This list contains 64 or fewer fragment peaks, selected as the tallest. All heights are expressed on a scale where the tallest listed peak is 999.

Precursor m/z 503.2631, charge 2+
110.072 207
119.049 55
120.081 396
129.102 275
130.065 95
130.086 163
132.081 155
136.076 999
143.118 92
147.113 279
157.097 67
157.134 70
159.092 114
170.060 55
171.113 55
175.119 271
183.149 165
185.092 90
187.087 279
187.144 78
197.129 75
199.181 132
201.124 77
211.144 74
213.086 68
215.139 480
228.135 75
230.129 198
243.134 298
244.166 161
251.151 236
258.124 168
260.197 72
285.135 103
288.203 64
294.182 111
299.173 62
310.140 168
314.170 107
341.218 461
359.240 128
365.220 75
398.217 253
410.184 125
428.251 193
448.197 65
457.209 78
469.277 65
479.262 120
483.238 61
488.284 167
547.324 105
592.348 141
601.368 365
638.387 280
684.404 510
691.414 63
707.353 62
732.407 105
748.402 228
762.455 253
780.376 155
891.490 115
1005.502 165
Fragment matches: 684.40 = y6-CH4SO; 601.37 = y5; 175.12 = y1; 748.40 = y6; 230.13 = a2; 258.12 = b2; 488.28 = y4; 359.24 = y3; 159.09 = imm W; 288.20 = y2
Candidate peptides: {"AWM[+15.9949]LEALR": 0.99}
Modified residues: oxidation on M3
Molecular formula: C45H72N12O12S
Intensity explained: 20%
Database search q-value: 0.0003
Taxon: Spodoptera frugiperda
Measured neutral mass: 1004.512 Da

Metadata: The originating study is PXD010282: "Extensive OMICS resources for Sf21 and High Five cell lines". The study covers Spodoptera frugiperda and Trichoplusia ni. Proteins were subjected to digestion with trypsin. Fragments with a clear isotope pattern were recalculated as singly charged ions.